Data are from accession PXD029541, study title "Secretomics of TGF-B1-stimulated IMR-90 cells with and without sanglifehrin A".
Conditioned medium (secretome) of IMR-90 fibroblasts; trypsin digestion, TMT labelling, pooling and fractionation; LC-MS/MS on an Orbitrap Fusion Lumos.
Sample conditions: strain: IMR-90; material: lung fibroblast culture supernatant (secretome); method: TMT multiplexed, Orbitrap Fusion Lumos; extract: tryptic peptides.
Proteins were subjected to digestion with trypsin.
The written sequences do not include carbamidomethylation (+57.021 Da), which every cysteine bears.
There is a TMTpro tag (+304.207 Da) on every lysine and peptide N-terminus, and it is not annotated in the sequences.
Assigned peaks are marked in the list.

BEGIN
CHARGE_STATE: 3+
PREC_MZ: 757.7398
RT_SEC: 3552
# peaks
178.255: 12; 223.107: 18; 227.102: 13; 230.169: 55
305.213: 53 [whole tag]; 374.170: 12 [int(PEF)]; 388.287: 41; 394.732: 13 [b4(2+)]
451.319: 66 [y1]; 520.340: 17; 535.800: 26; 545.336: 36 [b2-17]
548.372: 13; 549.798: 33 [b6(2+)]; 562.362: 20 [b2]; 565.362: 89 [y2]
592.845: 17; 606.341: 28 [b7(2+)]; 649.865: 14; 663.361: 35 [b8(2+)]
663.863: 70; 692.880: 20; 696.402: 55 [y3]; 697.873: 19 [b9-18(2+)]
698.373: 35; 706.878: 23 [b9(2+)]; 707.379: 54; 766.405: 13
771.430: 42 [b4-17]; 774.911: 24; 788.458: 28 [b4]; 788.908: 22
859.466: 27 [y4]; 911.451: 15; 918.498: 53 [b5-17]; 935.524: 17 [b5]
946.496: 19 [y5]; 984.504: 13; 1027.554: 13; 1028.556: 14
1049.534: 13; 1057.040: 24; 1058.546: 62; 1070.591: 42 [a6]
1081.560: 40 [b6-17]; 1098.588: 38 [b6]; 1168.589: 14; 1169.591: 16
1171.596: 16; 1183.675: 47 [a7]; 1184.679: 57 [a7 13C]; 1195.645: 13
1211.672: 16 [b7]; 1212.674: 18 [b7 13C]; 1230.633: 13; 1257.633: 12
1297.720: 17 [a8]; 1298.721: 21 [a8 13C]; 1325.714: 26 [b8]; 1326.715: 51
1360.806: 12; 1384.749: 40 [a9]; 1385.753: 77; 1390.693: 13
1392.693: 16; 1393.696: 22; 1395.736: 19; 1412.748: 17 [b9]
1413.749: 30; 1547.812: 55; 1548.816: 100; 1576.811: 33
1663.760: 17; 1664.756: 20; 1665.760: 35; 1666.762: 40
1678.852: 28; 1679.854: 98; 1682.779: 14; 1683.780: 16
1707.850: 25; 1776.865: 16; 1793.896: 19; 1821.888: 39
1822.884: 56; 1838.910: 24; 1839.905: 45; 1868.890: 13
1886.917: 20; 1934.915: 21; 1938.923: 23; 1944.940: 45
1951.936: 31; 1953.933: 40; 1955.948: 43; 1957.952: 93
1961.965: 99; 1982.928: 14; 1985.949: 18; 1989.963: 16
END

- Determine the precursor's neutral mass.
  Neutral mass = 3 × (m/z − 1.00728) = 2270.198 Da.

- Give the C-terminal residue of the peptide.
  K, that is, lysine.

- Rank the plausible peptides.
  1. TRPEFYLNSYMNK, 0.99

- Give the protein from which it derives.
  Collagen alpha-3(VI) chain (COL6A3, P12111), residues 1076 to 1088.

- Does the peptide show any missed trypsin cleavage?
  It has none.

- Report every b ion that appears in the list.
  b2, b4, b5, b6, b7, b8 and b9.